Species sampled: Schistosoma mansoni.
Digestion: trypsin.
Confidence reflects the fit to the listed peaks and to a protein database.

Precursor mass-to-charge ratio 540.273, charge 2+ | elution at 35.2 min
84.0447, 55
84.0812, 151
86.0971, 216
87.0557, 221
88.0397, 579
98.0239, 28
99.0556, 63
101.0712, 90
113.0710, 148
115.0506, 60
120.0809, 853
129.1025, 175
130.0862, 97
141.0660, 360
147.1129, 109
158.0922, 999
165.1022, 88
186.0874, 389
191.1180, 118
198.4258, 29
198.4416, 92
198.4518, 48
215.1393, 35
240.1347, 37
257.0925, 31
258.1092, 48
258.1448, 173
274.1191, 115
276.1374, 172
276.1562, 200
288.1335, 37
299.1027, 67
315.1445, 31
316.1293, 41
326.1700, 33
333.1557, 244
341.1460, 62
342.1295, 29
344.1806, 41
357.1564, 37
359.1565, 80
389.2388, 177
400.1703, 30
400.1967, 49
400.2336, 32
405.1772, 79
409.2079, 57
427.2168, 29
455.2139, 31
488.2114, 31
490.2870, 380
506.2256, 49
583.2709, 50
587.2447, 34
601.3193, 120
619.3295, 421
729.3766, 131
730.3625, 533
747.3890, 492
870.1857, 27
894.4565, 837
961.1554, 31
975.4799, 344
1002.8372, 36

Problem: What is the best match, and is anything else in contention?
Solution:
* NAFQETLEK (0.99)

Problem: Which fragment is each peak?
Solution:
84.04 → imm E-H2O
84.08 → imm K-NH3
86.10 → imm L/I
87.06 → a1+
101.07 → imm Q
120.08 → imm F
129.10 → y1-H2O+
130.09 → y1-NH3+
147.11 → y1+
158.09 → a2+
186.09 → b2+
215.14 → internal TL
258.11 → internal QE
258.14 → y2-H2O+
276.16 → y2+
315.14 → b3-H2O+
316.13 → b3-NH3+
326.17 → internal ETL-H2O
333.16 → b3+
341.15 → internal QET-H2O
344.18 → internal ETL
359.16 → internal QET
389.24 → y3+
405.18 → internal FQE
490.29 → y4+
506.23 → internal FQET
601.32 → y5-H2O+
619.33 → y5+
729.38 → y6-H2O+
730.36 → y6-NH3+
747.39 → y6+
894.46 → y7+

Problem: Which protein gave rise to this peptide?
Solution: Protein transport protein sec16 (A0A5K4FBX4), residues 431 to 439 (not unique: other genes encoding it, 1).

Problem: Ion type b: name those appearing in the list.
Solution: b2 and b3.